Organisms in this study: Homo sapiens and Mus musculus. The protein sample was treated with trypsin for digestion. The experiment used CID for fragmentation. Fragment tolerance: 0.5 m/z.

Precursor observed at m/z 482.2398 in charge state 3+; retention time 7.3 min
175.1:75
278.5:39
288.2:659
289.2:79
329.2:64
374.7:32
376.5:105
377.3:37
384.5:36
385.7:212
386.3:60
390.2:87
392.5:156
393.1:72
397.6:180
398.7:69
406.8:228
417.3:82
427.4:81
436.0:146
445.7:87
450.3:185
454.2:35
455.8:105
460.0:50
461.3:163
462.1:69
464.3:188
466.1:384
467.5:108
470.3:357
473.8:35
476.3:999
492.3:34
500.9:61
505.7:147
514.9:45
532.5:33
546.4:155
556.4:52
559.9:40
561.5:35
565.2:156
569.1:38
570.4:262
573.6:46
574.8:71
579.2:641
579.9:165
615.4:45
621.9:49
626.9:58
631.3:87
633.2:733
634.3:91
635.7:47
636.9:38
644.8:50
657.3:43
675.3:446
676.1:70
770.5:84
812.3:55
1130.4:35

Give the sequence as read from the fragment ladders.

Precursor record: m/z 482.2398 | charge 3+ | neutral mass 1443.698 Da.

y series, C-terminal residue first, counted from water plus a proton (19.018):
y1 175.1: +156.1 = R
y2 288.2: +113.1 = L/I
y3 417.3: +129.1 = E
y4 546.4: +129.1 = E
y5 633.2: +86.8 = S
y6 770.5: +137.3 = H
MH+ - last y ion: 674.2 = a gap (residues unknown)

Reading the b ions from the N-terminus, with a proton (1.007) as the start:
b1 390.2: +389.2 = C(+57.02) with the terminal +229.16
b 675.3: +285.1 = a gap that may be E + R, or V + W (this step gives no order)
b 812.3: +137.0 = H

These steps get as far as [TMT6plex]-C[Carbamidomethyl](285.1 Da)HSEELR, leaving the gaps open. Read L as L or I.

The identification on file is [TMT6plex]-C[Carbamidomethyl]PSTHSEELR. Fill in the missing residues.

285.1 Da is PST, whose residues add up to 285.132.
The peptide's calculated mass is 1443.698 Da.

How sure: very high, 99%
Fragment assignments:
* 175.1 = y1
* 288.2 = y2
* 385.7 = y6 2+
* 390.2 = b1
* 397.6 = b5-H2O 2+
* 406.8 = b5 2+
* 417.3 = y3
* 427.4 = y7-H2O 2+
* 436.0 = y7 2+
* 450.3 = b6 2+
* 476.3 = precursor-H2O 3+
* 505.7 = b7-H2O 2+
* 514.9 = b7 2+
* 546.4 = y4
* 570.4 = b8-H2O 2+
* 579.2 = b8 2+
* 626.9 = b9-H2O 2+
* 633.2 = y5
* 634.3 = y5 isotope
* 635.7 = b9 2+
* 657.3 = b4-H2O
* 675.3 = b4
* 676.1 = b4 isotope
* 770.5 = y6
* 812.3 = b5